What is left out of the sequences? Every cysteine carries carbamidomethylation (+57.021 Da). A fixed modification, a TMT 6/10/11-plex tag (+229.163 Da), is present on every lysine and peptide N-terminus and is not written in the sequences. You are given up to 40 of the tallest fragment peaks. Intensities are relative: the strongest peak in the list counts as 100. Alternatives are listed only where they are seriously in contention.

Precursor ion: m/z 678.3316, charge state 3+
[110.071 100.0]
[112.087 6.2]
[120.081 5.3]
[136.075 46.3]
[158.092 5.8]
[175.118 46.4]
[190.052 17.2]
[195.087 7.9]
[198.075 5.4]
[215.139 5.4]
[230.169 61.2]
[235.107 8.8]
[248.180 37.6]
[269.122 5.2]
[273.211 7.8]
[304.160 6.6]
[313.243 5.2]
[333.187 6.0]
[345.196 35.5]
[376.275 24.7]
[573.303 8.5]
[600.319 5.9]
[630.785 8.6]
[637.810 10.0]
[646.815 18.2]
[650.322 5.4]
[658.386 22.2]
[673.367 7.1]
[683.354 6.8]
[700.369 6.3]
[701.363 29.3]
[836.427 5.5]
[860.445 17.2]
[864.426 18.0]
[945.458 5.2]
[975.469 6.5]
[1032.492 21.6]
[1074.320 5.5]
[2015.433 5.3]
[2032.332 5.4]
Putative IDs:
1. DPTGTYHGDSDLQLER (confidence 99%)
Formula: C83[13C]4H134N23[15N]O32; Mass error: +1.4 ppm; Matched intensity: 70%; From protein: Tubulin beta-1/beta-2 chain (TUBB1, P04690); Protein positions: 31-46; Taxon: Chlamydomonas reinhardtii; Residues whose order the peaks leave open: P2-G4, L12-L14
Explained peaks:
[110.071 100.0] "H immonium"
[112.087 6.2] "R-NH3 immonium"
[120.081 5.3] "unknown"
[136.075 46.3] "Y immonium"
[158.092 5.8] "y1-NH3"
[175.118 46.4] "y1"
[190.052 17.2] "unknown"
[195.087 7.9] "internal HG"
[198.075 5.4] "unknown"
[215.139 5.4] "unknown"
[230.169 61.2] "tag ion"
[235.107 8.8] "unknown"
[248.180 37.6] "unknown"
[269.122 5.2] "unknown"
[273.211 7.8] "unknown"
[304.160 6.6] "y2"
[313.243 5.2] "unknown"
[333.187 6.0] "unknown"
[345.196 35.5] "b1"
[376.275 24.7] "unknown"
[573.303 8.5] "unknown"
[600.319 5.9] "b4"
[630.785 8.6] "b10++"
[637.810 10.0] "unknown"
[646.815 18.2] "unknown"
[650.322 5.4] "unknown"
[658.386 22.2] "y5"
[673.367 7.1] "a5"
[683.354 6.8] "b5-H2O"
[700.369 6.3] "unknown"
[701.363 29.3] "b5"
[836.427 5.5] "a6"
[860.445 17.2] "y7"
[864.426 18.0] "b6"
[945.458 5.2] "unknown"
[975.469 6.5] "y8"
[1032.492 21.6] "y9"
[1074.320 5.5] "unknown"
[2015.433 5.3] "unknown"
[2032.332 5.4] "unknown"

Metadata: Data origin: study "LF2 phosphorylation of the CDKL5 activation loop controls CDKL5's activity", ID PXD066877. In terms of species, the sample is from Chlamydomonas reinhardtii. The study asks how the kinase CDKL5 (LF5) is activated by LF2 and how its loss changes cilia in Chlamydomonas. Purified flagella from wild type and lf5 mutant cells, along with CDKL5 mutant and rescued strains, were compared by TMT-labelled proteomics and phosphoproteomics. Each run holds a TMT mix of several strains. The sample: method: TMT 6-plex, Q Exactive Plus. enzyme=trypsin. The fragmentation method was HCD.